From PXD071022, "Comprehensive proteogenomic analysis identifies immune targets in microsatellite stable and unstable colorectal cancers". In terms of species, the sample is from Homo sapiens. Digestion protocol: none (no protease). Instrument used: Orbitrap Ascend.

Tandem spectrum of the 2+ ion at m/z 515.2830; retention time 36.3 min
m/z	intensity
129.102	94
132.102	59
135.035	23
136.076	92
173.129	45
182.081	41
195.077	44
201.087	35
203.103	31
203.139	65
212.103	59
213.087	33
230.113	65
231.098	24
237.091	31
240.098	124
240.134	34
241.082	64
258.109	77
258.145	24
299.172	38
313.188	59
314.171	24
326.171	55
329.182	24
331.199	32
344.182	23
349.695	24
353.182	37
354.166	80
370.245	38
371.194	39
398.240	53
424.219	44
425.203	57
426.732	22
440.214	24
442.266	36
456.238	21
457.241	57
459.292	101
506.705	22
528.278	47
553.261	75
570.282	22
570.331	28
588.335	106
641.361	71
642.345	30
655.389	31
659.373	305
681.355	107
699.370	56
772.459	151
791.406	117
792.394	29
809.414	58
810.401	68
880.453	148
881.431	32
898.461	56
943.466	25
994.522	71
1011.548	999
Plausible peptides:
* QEIAEKQAL, confident
Mass error: +1.2 ppm
Bond coverage: 7 of 8
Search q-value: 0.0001
Residues the ladder does not order: Q1-E2
Ions assigned: 132.102 -> y1, 203.139 -> y2, 331.199 -> y3, 459.292 -> y4, 588.335 -> y5, 659.373 -> y6, 772.459 -> y7, 258.109 -> b2, 371.194 -> b3, 699.370 -> b6, 898.461 -> b8, 313.188 -> y3-H2O, 314.171 -> y3-NH3, 442.266 -> y4-NH3, 570.331 -> y5-H2O, 641.361 -> y6-H2O, 642.345 -> y6-NH3, 240.098 -> b2-H2O, 241.082 -> b2-NH3, 353.182 -> b3-H2O, 354.166 -> b3-NH3, 424.219 -> b4-H2O, 425.203 -> b4-NH3, 553.261 -> b5-H2O, 681.355 -> b6-H2O, 809.414 -> b7-H2O, 810.401 -> b7-NH3, 880.453 -> b8-H2O, 881.431 -> b8-NH3, 230.113 -> a2, 201.087 -> internal-AE, 240.134 -> internal-EK-H2O, 258.145 -> internal-EK, 329.182 -> internal-AEK, 457.241 -> internal-AEKQ